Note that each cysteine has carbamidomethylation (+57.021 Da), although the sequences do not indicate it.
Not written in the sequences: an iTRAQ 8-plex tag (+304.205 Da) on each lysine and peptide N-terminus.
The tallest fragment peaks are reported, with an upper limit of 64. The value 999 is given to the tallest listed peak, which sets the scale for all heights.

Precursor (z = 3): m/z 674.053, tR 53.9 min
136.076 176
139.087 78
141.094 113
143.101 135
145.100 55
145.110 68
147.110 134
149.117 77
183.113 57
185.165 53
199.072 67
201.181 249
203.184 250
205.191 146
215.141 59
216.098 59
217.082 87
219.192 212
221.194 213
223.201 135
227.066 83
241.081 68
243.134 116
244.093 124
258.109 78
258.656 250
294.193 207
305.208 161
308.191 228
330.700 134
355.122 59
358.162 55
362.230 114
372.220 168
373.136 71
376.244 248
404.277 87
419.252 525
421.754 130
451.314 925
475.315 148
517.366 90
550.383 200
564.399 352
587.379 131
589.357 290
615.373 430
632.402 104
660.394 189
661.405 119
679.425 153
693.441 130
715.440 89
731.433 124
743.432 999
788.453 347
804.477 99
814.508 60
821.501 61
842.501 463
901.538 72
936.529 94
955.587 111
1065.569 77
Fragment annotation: y1 451.314, y2 564.399, y3 693.441, y4 821.501, y5 936.529, y6 1065.569, b1 362.230, b2 419.252, b4 615.373, b5 743.432, b6 842.501, b7 955.587, y4-NH3 804.477, a4 587.379, a5 715.440, a6 814.508, internal-EDQ-H2O 355.122, internal-LED 358.162, internal-EDQ 373.136
Proposed sequence: GGPVQVLEDQELK (secure)
Mods: only the fixed ones; Matched intensity: 43%; Bond coverage: 11 of 12; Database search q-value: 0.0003; Residues whose order the peaks leave open: P3-V4

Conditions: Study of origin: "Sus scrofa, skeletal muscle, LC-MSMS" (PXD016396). Species: Sus scrofa domesticus. Recorded for this sample: run type: fraction series; strain: Duroc x Landrace x Large White crossbred; material: longissimus dorsi skeletal muscle; multiplexed diets: control (1.31% lysine), lysine deficiency (0.83% lysine), lysine rescue, pooled reference; fraction: 8. The proteins underwent trypsin digestion. Recorded with HCD fragmentation (instrument: Orbitrap Fusion).